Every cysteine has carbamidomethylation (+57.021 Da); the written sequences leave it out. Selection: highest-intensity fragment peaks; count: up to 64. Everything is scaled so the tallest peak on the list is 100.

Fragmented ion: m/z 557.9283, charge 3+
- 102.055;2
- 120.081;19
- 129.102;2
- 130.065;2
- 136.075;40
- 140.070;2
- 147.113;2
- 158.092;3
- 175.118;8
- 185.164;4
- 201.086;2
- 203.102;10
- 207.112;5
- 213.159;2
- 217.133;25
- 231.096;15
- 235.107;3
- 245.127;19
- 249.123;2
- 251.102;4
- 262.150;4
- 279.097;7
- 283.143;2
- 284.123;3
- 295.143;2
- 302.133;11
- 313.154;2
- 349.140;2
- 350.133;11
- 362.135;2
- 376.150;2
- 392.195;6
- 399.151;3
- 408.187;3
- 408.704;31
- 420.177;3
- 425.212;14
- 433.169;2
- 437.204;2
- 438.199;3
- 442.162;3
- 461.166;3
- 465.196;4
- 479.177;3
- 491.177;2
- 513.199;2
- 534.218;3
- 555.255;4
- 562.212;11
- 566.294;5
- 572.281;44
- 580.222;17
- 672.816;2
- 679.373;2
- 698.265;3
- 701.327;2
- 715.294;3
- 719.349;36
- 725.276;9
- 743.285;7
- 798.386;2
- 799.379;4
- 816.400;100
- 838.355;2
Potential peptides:
1. TEAYDYLPFFYSR (prob. 99%)
Modified residues: none
Chemical formula: C81H106N16O23
Source protein: monodehydroascorbate reductase (NADH) (Mp_7g06510, A0AAF6BWS7)
Taxon: Marchantia polymorpha
Precursor neutral mass: 1670.763 Da
Order not shown by the fragments: T1-E2
Peak identities: 102.055 (Imm-E); 120.081 (Imm-F); 136.075 (Imm-Y); 158.092 (y1-17); 175.118 (y1); 201.086 (internal-EA); 203.102 (a2); 207.112 (internal-AY-28); 217.133 (internal-PF-28); 231.096 (b2); 235.107 (internal-AY); 245.127 (internal-PF); 251.102 (internal-YS); 262.150 (y2); 279.097 (internal-YD); 284.123 (b3-18); 295.143 (internal-FF); 302.133 (b3); 350.133 (internal-AYD); 392.195 (internal-PFF); 408.187 (y3-17); 408.704 (y6(2+)); 425.212 (y3); 437.204 (a4); 442.162 (internal-YDY); 465.196 (b4); 479.177 (internal-EAYD); 513.199 (internal-AYDY); 555.255 (y4-17); 562.212 (b5-18); 572.281 (y4); 580.222 (b5); 715.294 (a6); 719.349 (y5); 725.276 (b6-18); 743.285 (b6); 798.386 (y6-18); 799.379 (y6-17); 816.400 (y6); 838.355 (b7-18)

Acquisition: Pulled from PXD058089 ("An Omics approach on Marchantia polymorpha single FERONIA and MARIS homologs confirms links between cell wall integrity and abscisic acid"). The sample derives from Marchantia polymorpha. Experimental condition: run type: fraction series; material: thallus with rhizoids; pooled conditions: Tak-1, Tak-2, Mpfer-1, Mpmri-1; extract: strong cation exchange fractionation; fraction: SCX fraction 8. Protease: trypsin. The mass spectrometer used was Q Exactive Plus, with HCD as the fragmentation method.